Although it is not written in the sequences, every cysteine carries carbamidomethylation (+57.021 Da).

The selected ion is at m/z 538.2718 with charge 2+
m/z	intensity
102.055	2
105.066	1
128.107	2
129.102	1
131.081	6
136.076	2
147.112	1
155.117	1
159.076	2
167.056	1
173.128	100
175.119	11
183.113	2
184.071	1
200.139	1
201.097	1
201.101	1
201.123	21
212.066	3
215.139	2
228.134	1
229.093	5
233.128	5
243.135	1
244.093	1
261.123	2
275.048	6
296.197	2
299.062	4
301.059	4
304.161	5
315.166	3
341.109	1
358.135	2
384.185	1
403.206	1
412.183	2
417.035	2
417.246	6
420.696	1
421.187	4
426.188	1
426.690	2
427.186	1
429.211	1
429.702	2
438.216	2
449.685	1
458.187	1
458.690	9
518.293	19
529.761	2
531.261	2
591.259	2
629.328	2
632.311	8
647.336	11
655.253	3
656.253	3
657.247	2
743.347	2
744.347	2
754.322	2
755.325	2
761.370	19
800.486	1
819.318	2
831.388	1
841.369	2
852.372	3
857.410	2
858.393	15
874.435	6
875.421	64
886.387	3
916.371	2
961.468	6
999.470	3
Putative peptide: SINNETLER, 0.99
Mods: none
Formula: C43H74N14O18
Calculated mass: 1074.5306 Da
Precursor mass error: -1.4 ppm
Bond coverage: 7 of 8
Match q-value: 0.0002
Taxon: Marchantia polymorpha
Precursor neutral mass: 1074.529 Da
Order not fixed by the main ion series: S1-I2
Peak labels:
102.055	imm(E)
173.128	a2
175.119	y1
183.113	b2-H2O
200.139	int. IN-CO
201.097	int. NN-CO
201.123	b2
215.139	int. TL
228.134	int. IN
229.093	int. NN
243.135	int. LE
244.093	int. NE
304.161	y2
315.166	b3
358.135	int. NNE
412.183	b4-NH3
417.246	y3
429.211	b4
429.702	y7-NH3^2
438.216	y7^2
518.293	y4
529.761	precursor-NH3^2
629.328	y5-H2O
647.336	y5
744.347	y6-NH3
857.410	y7-H2O
858.393	y7-NH3
875.421	y7

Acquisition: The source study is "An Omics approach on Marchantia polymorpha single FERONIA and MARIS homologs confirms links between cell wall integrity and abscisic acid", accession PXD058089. The sample material stems from Marchantia polymorpha. Sample details: run type: fraction series; material: thallus with rhizoids; pooled conditions: Tak-1, Tak-2, Mpfer-1, Mpmri-1; extract: strong cation exchange fractionation; fraction: SCX fraction 6. Peptides were produced with trypsin as the protease. Note that the data were acquired on Q Exactive Plus with HCD fragmentation.